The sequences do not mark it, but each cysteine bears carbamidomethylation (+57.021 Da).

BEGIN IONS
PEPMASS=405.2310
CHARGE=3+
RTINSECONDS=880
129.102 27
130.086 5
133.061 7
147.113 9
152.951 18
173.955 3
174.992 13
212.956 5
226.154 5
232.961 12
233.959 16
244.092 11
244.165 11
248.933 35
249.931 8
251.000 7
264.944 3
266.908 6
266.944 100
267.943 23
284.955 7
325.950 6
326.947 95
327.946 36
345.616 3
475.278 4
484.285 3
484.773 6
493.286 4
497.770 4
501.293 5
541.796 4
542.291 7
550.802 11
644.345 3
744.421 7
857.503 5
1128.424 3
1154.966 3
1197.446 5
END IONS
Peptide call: LDQLDKEKPK
Chance of being right: 90%
Monoisotopic mass: 1212.6714 Da
Precursor mass error: -0.2 ppm
Share of listed intensity explained: 19%
Bonds covered: 6 of 9
Residues whose order the peaks leave open: D5-K8
Fragment annotation:
mz,ion
129.102,y(1)-H2O
130.086,y(1)-NH3
147.113,y(1)
226.154,y(2)-H2O
244.165,y(2)
484.285,y(4)-NH3
484.773,y(8)-NH3^2
493.286,y(8)^2
541.796,y(9)-H2O^2
542.291,y(9)-NH3^2
550.802,y(9)^2
744.421,y(6)
857.503,y(7)

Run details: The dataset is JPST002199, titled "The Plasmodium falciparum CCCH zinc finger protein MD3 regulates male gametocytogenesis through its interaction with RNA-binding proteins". Sample details: organism: Plasmodium falciparum. Proteolytic enzyme: trypsin. Fragmentation method: HCD.